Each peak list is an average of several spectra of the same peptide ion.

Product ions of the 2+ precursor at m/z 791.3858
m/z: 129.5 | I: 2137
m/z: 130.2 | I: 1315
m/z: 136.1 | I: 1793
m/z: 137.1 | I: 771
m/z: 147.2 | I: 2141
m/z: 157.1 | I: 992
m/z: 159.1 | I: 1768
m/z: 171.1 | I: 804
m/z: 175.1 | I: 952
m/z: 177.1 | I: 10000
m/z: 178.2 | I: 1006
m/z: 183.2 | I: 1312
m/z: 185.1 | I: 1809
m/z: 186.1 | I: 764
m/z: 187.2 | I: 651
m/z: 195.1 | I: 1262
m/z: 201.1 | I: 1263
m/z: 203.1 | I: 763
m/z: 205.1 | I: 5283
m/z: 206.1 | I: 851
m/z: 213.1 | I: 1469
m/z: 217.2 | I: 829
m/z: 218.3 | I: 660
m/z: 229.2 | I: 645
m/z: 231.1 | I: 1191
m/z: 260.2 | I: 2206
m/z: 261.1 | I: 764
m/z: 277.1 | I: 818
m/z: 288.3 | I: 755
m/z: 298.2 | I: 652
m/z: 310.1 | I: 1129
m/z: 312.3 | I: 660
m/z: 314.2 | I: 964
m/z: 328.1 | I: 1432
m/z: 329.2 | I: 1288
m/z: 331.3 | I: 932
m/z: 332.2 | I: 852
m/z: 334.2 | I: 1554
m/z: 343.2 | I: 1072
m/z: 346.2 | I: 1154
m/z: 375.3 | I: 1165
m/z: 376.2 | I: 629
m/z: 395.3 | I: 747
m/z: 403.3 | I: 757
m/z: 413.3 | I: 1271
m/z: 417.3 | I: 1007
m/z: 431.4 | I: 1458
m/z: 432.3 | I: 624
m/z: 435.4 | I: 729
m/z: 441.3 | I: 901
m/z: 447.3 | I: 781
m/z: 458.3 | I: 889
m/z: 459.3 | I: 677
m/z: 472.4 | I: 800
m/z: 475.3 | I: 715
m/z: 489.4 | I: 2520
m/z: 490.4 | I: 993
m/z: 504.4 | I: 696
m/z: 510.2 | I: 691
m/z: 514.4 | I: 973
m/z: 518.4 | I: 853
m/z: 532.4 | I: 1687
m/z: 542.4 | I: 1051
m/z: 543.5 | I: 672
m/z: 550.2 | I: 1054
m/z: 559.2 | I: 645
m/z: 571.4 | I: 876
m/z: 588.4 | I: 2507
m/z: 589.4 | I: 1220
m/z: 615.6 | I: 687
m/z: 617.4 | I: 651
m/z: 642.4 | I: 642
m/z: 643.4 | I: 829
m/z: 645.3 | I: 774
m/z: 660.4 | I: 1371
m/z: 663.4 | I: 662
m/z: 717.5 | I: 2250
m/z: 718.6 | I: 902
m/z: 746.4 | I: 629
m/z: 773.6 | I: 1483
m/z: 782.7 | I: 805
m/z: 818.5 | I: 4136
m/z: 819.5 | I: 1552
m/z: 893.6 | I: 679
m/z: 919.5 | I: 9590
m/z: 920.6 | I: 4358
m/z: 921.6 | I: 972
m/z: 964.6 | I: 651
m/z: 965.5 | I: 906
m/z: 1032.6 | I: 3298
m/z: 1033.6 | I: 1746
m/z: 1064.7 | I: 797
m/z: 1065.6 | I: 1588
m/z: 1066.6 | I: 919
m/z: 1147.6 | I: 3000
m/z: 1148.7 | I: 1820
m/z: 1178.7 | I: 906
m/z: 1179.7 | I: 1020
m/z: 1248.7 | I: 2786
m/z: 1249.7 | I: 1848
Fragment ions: 147.2 = y1 +K, 260.2 = y2 +I, 375.3 = y3 +D, 489.4 = y4 +N, 588.4 = y5 +V, 717.5 = y6 +E, 818.5 = y7 +T, 919.5 = y8 +T, 1032.6 = y9 +I, 1147.6 = y10 +D, 1248.7 = y11 +T, 205.1 = b2 +GF, 334.2 = b3 +E, 550.2 = b5 +TD, 663.4 = b6 +I, 571.4 = y5-17, 417.3 = b4-18, 532.4 = b5-18, 645.3 = b6-18, 746.4 = b7-18, 177.1 = a2, 1065.6 = a10, 1179.7 = a11, 782.7 = p-18^2, 490.4 = y4 13C, 589.4 = y5 13C, 718.6 = y6 13C, 819.5 = y7 13C, 920.6 = y8 13C, 1033.6 = y9 13C, 1148.7 = y10 13C, 1249.7 = y11 13C
ID: GFETDITTEVNDIK (confidence 99%)
Modified residues: none; Elemental formula: C68H108N16O27; Calculated monoisotopic mass: 1580.7570 Da; Share of listed intensity explained: 54%; Backbone bonds with an ion: 12 of 13

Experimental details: The biological material was derived from Zea mays. Ions fragmented via HCD. Fragment masses are of low resolution, good to about 0.5 m/z.